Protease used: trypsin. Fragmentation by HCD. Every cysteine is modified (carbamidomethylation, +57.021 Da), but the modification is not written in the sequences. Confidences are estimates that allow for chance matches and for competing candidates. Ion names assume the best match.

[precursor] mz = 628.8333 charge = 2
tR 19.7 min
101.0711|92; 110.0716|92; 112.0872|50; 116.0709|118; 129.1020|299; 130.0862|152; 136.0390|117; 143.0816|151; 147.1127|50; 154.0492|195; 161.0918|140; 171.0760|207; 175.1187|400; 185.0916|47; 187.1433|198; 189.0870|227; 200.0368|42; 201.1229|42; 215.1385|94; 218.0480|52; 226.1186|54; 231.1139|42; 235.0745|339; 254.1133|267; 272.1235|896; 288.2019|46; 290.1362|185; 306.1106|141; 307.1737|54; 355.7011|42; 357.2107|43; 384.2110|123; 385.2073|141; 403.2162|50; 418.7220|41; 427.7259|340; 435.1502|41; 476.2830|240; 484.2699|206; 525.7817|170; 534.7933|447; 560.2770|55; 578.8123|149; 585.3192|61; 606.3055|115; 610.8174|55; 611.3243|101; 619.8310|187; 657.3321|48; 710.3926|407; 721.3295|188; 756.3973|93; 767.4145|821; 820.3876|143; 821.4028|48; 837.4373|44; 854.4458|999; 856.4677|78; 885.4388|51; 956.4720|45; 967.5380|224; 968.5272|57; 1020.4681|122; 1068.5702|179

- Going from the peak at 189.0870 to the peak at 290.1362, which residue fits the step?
  Difference 101.0492, in line with threonine (T) (residue mass 101.0477).

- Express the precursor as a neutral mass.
  From (m/z − 1.00728) × 2 we get 1255.652 Da.

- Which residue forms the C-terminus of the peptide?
  Arginine [R].

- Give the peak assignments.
  110.0716 H immonium; 112.0872 R-NH3 immonium; 161.0918 a2; 171.0760 b2-H2O; 175.1187 y1; 187.1433 int. TL-CO; 189.0870 b2; 201.1229 int. LS; 215.1385 int. TL; 272.1235 b3-H2O; 288.2019 y2; 290.1362 b3; 355.7011 y6++; 384.2110 y7++; 385.2073 b4-H2O; 403.2162 b4; 418.7220 y8-H2O++; 427.7259 y8++; 476.2830 y4; 484.2699 y9++; 525.7817 y10-H2O++; 534.7933 y10++; 585.3192 y11++; 619.8310 precursor-H2O++; 710.3926 y6; 767.4145 y7; 854.4458 y8; 967.5380 y9; 1068.5702 y10

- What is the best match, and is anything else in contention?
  {"STTLSGPHSTIR": 0.99}